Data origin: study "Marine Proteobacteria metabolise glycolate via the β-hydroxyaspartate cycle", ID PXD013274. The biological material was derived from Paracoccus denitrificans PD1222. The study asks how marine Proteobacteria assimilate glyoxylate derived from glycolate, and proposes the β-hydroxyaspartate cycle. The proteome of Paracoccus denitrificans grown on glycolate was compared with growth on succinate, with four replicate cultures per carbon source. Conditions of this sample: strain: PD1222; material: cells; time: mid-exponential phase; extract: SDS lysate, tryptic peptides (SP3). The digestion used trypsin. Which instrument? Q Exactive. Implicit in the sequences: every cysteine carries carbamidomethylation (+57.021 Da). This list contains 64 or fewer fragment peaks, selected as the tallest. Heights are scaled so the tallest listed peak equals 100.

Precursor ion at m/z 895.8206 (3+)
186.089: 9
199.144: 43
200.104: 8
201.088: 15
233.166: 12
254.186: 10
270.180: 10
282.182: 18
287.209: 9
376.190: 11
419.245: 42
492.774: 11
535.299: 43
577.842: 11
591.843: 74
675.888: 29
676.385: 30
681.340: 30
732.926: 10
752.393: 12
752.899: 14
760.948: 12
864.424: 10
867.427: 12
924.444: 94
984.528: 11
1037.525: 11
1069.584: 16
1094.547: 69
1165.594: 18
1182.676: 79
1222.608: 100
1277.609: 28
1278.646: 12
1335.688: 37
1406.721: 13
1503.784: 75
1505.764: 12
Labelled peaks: 419.25 (y3), 681.34 (y5), 867.43 (y6), 924.44 (y7), 1037.53 (y8), 1094.55 (y9), 1165.59 (y10), 1222.61 (y11), 1335.69 (y12), 1406.72 (y13), 1503.78 (y14), 752.39 (y14++), 199.14 (b2), 270.18 (b3), 1069.58 (b11), 535.30 (b11++), 1182.68 (b12), 591.84 (b12++), 675.89 (b14++), 760.95 (b16++), 186.09 (internal QG), 200.10 (internal AQ), 282.18 (internal ALP), 376.19 (internal FDL), 676.39 (b14++ isotope), 752.90 (y14++ isotope)
Top hit: VVAQGVLHGHALPALGAGLGWFDLMR
Estimated probability: 0.99
Modified residues: none | Formula: C124H193N35O30S | Calculated monoisotopic mass: 2684.4373 Da | Organism: Paracoccus denitrificans | Measured neutral mass: 2684.440 Da | Residues whose order the peaks leave open: Q4-A11, F22-D23, L24-R26